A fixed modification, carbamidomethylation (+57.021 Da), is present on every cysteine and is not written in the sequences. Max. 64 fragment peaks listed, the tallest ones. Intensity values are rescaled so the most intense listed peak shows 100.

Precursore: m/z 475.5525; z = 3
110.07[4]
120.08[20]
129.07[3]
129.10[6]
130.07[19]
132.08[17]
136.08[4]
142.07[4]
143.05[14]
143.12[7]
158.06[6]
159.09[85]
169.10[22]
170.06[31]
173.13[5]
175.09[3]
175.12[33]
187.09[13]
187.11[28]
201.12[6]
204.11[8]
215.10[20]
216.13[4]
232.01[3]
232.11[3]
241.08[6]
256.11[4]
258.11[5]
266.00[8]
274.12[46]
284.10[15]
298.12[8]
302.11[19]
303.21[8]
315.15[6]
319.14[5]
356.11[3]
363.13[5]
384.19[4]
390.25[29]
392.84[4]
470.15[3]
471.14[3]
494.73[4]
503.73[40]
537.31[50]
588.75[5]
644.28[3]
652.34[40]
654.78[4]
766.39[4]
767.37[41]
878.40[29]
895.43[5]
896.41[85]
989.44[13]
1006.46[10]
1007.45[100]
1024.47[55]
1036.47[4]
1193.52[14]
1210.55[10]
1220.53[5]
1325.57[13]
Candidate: VDWQEN[+0.9840]DFSKR
Estimated confidence: 0.99
Mods: deamidation on N6
Monoisotopic mass: 1423.6368 Da
Backbone bonds with an ion: 10 of 10
Protein match: Acetyl-CoA carboxylase 1 (ACACA, Q13085)
Species: Homo sapiens
Precursor neutral mass: 1423.636 Da
Peak labels: 120.08 [imm(F)], 159.09 [imm(W)], 175.12 [y1], 187.11 [a2], 215.10 [b2], 216.13 [int(SK)], 258.11 [int(QE)], 274.12 [int(DW-CO)], 302.11 [int(DW)], 303.21 [y2], 315.15 [int(WQ)], 384.19 [y6²⁺], 390.25 [y3], 503.73 [y8-H2O²⁺], 537.31 [y4], 652.34 [y5], 654.78 [y10-NH3²⁺], 767.37 [y6], 878.40 [y7-H2O], 896.41 [y7], 1006.46 [y8-H2O], 1007.45 [y8-NH3], 1024.47 [y8], 1193.52 [y9-NH3], 1210.55 [y9], 1325.57 [y10]

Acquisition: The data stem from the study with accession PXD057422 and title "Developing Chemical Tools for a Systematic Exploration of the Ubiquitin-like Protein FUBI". Organism of origin: Homo sapiens. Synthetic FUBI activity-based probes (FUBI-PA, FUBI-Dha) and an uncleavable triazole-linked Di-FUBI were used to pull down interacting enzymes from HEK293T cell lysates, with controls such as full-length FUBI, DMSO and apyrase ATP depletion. The sample: strain: HEK293T; material: cell lysate pulldown; extract: neutravidin affinity pulldown. Peptides were produced with trypsin as the protease. These spectra were measured on Orbitrap Exploris 480. Where isotope peaks gave a fragment's charge, it was converted to its singly charged m/z.